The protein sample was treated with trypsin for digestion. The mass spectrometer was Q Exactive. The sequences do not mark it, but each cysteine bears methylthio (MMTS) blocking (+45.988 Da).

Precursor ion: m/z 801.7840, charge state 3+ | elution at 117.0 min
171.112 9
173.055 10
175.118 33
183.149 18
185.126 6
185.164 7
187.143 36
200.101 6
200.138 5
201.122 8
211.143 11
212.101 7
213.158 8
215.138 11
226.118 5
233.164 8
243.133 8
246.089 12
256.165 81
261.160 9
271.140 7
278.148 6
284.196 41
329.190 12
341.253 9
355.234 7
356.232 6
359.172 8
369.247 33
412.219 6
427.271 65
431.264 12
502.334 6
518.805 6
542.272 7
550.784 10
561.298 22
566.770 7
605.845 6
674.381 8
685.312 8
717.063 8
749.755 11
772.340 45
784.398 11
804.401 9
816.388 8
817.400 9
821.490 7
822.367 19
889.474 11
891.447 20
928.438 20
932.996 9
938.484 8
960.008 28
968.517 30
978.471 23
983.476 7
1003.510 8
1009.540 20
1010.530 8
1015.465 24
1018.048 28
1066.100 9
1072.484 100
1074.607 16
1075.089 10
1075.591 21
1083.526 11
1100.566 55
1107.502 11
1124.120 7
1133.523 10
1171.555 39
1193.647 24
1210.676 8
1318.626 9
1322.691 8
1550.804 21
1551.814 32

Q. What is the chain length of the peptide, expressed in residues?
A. 23 amino acid residues.

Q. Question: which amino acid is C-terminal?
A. That is arginine (R).

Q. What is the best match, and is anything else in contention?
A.
* GVVIVAATNRPDEIDAALLRPGR [99%]

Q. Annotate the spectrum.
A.
| m/z | ion |
|---|---|
| 175.118 | y1 +R |
| 329.190 | y3 +PG |
| 356.232 | y6^2+ +LLR |
| 427.271 | y8^2+ +AA |
| 1210.676 | y11 +EID |
| 605.845 | y11^2+ |
| 932.996 | y17^2+ |
| 968.517 | y18^2+ +A |
| 1018.048 | y19^2+ +V |
| 1074.607 | y20^2+ +I |
| 1124.120 | y21^2+ +V |
| 749.755 | y21^3+ |
| 256.165 | b3 +GVV |
| 369.247 | b4 +I |
| 1193.647 | b12 |
| 1322.691 | b13 +E |
| 1550.804 | b15 +ID |
| 960.008 | y18-NH3^2+ |
| 1009.540 | y19-NH3^2+ |
| 1066.100 | y20-NH3^2+ |
| 341.253 | a4 |
| 284.196 | int. IVA |
| 355.234 | int. IVAA |
| 1551.814 | b15 iso1 |